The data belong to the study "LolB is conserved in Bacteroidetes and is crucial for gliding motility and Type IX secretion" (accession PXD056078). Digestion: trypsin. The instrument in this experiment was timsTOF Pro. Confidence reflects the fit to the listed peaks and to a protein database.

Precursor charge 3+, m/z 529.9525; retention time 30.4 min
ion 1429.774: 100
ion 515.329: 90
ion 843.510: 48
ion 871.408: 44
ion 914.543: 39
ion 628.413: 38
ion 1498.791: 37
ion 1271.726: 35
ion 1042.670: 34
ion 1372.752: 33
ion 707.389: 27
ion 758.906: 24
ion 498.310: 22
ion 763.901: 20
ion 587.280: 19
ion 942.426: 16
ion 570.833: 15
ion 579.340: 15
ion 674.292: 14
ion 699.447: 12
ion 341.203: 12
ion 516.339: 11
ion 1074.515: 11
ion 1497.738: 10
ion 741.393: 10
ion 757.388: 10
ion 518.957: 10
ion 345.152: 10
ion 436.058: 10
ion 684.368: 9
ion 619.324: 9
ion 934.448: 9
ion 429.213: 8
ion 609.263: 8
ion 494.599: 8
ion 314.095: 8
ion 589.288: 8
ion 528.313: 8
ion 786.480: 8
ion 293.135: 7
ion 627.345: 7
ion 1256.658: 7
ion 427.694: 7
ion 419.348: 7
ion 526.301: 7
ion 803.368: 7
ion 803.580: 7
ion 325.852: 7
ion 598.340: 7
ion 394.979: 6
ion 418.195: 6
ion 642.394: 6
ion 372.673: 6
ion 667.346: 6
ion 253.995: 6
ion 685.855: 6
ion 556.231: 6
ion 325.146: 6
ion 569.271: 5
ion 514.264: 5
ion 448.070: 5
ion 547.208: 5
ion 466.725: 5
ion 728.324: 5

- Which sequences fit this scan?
  ASGTNDKAGSALNLLR
Probability: 99%

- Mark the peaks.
  - 515.329: y4
- 628.413: y5
- 699.447: y6
- 786.480: y7
- 843.510: y8
- 914.543: y9
- 579.340: y11 2+
- 1372.752: y13
- 1429.774: y14
- 758.906: y15 2+
- 498.310: y4-NH3
- 627.345: y12-H2O 2+
- 1498.791: y15-H2O
- 728.324: b8-NH3
- 942.426: b11-H2O

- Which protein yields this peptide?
  L-glutamate gamma-semialdehyde dehydrogenase (BKM63_09760, A0A1J7CK39), residues 503 to 518 (shared; other genes: 1).

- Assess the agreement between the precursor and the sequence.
  Theoretical m/z 529.9532; mass error -1.2 ppm.

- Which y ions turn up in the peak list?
  y4, y5, y6, y7, y8, y9, y11, y13, y14 and y15.